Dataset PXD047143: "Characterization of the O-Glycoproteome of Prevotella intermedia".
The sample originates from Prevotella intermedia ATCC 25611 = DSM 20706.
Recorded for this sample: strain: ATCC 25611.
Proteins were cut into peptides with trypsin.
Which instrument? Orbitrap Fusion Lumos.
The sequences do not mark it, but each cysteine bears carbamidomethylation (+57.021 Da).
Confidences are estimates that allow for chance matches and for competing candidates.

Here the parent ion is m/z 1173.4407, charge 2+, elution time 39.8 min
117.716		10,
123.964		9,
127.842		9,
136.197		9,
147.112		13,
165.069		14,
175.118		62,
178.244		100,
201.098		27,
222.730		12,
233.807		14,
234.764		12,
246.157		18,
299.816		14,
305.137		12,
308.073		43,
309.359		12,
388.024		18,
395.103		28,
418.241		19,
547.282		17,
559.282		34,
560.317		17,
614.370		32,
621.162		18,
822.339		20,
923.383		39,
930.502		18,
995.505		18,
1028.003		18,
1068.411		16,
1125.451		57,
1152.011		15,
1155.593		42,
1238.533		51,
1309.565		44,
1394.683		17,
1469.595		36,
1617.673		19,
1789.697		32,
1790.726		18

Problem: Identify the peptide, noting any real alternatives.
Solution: M(+15.99)CSYGDFCALSDTCDEATAR
Reliability: secure, 99%

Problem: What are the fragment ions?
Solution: y_1+ at 175.12, y_2+ at 246.16, b_2+ at 308.07, b_3+ at 395.10, y_4+ at 418.24, y_5+ at 547.28, y_7+ at 822.34, y_8+ at 923.38, y_10+ at 1125.45, y_11+ at 1238.53, y_12+ at 1309.57, y_13+ at 1469.60

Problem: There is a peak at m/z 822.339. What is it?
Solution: The m/z 822.339 peak is y_7+, meaning the last 7 residues (CDEATAR), charge 1+.

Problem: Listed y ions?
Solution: y1, y2, y4, y5, y7, y8, y10, y11, y12 and y13.

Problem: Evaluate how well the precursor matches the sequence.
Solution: The m/z should be 1173.4425 in theory, so the error is -1.5 ppm.

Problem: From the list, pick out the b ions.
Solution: b2 and b3.